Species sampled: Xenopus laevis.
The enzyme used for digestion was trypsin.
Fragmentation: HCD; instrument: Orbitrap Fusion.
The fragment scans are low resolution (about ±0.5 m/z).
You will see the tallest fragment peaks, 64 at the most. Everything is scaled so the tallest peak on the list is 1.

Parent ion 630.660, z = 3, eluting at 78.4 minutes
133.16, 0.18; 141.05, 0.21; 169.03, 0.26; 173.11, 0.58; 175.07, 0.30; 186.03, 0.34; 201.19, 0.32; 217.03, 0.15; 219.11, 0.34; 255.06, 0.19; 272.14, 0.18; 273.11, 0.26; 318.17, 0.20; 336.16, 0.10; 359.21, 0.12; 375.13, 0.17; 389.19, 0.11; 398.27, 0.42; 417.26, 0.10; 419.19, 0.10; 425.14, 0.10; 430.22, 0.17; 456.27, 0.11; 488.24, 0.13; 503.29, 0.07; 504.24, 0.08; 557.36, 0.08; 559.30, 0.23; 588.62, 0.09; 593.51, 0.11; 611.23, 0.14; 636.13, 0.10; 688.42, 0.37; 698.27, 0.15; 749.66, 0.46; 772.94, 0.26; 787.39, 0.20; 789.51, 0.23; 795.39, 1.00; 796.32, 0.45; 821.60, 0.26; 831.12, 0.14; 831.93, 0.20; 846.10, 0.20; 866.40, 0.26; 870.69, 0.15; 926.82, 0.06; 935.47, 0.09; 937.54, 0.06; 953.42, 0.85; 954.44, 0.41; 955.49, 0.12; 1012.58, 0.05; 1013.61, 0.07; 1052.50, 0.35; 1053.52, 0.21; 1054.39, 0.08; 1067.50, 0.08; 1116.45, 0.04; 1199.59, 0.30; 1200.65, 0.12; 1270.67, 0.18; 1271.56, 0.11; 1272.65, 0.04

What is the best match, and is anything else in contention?
ANSFTVAFVSAPSWLHR
How sure: 0.99
Other candidates: -

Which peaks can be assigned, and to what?
795.39 is y6; 953.42 is y8; 796.32 is y6+i; 398.27 is y6^2; 954.44 is y8+i; 1052.50 is y9; 186.03 is b2; 1199.59 is y10; 175.07 is y1; 866.40 is y7; 169.03 is b2-NH3; 273.11 is b3; 1053.52 is y9+i; 255.06 is b3-H2O; 1270.67 is y11; 698.27 is y5; 611.23 is y4; 1200.65 is y10+i; 1271.56 is y11+i; 636.13 is y11^2; 425.14 is y3; 935.47 is y8-H2O; 503.29 is b5-H2O; 937.54 is b9

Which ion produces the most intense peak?
m/z 795.39 is assigned as y6, that is, the last 6 residues (PSWLHR), charge 1+.

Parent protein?
Vigilin (hdlbp.L, A0A1L8GAR0), residues 360 to 376.

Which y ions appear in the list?
y1, y3, y4, y5, y6, y7, y8, y9, y10 and y11.

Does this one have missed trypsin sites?
None present.